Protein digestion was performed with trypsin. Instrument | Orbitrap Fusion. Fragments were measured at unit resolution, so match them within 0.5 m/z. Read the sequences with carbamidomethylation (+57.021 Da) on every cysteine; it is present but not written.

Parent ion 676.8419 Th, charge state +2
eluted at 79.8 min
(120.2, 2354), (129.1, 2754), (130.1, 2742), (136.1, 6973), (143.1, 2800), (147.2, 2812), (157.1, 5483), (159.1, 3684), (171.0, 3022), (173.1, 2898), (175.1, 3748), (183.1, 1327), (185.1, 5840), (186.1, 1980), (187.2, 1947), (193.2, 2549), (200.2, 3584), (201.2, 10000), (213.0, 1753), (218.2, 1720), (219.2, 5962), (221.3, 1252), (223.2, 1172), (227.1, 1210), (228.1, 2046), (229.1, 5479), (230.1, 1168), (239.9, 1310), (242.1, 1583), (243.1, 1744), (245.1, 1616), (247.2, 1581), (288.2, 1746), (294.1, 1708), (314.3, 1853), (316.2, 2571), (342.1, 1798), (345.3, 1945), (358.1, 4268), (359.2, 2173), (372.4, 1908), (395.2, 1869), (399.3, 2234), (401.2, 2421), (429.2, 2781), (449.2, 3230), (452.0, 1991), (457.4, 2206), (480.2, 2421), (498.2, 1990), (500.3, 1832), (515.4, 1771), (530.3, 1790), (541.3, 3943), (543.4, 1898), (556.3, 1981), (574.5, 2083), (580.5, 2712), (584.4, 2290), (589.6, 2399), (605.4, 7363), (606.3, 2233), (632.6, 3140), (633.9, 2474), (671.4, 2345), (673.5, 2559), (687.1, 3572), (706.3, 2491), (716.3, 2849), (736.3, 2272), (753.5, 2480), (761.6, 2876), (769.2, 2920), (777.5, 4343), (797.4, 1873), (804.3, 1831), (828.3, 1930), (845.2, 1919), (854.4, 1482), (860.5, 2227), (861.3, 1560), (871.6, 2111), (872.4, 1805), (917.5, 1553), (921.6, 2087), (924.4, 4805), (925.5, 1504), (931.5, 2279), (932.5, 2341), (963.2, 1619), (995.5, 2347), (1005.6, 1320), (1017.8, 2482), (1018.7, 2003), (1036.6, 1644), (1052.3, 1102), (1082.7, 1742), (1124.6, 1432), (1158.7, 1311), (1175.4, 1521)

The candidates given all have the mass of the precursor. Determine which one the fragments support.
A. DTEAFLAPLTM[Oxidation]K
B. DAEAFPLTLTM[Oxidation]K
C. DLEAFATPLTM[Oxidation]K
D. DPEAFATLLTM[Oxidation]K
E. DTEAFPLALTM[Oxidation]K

DLEAFATPLTM[Oxidation]K, listed as C. b and y ions matched to peaks: 5 for A, 6 for B, 14 for C, 6 for D and 4 for E.

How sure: 99%
What each peak is:
120.2: immonium F
147.2: y1
201.2: a2
229.1: b2
294.1: y2
358.1: b3
395.2: y3
401.2: a4
429.2: b4
605.4: y5
606.3: y5 isotope
777.5: y7
924.4: y8
925.5: y8 isotope
995.5: y9
1124.6: y10